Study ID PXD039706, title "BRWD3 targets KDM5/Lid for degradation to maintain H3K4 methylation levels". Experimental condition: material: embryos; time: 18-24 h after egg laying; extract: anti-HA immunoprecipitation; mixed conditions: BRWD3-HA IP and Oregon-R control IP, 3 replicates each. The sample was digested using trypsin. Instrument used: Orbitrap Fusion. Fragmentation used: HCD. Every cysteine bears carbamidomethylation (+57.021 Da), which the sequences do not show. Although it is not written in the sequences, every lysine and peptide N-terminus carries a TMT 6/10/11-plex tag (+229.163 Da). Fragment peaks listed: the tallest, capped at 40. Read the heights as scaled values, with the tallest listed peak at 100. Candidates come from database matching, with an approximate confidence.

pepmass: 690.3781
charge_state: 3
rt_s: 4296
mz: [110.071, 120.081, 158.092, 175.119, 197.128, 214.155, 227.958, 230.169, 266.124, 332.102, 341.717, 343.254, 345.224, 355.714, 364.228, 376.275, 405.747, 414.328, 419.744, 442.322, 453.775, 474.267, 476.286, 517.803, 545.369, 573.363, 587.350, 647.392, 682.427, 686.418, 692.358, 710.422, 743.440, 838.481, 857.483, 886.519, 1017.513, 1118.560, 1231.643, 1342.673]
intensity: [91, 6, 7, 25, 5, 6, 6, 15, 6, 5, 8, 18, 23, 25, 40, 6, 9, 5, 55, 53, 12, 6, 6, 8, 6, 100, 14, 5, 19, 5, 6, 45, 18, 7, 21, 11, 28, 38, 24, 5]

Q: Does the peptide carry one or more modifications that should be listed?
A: None.

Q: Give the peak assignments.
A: y1+ (175.119); y3+ (345.224); y4+ (474.267); y5+ (587.350); y6+ (686.418); y7+ (743.440); y8+ (857.483); y9+ (1017.513); y10+ (1118.560); y11+ (1231.643); b1+ (343.254); b2+ (442.322); b3+ (573.363); b4+ (710.422); b4++ (355.714); b5+ (838.481); b5++ (419.744); b6++ (476.286); b10++ (692.358); y1-NH3+ (158.092); y12-NH3+ (1342.673); b7-H2O++ (517.803); a2+ (414.328); a3+ (545.369); a4+ (682.427); internal-HQ (266.124); internal-CNG (332.102); immonium H (110.071); intact tag (230.169)

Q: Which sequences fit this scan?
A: LVMHQLTCNGVLEGIR - 0.99

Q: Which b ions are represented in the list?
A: b1, b2, b3, b4, b5, b6 and b10.

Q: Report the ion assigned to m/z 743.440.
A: Assignment for m/z 743.440: y7+, i.e. the last 7 residues (GVLEGIR), charge 1+.

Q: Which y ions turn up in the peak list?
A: y1, y3, y4, y5, y6, y7, y8, y9, y10 and y11.

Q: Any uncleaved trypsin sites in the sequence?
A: There are none.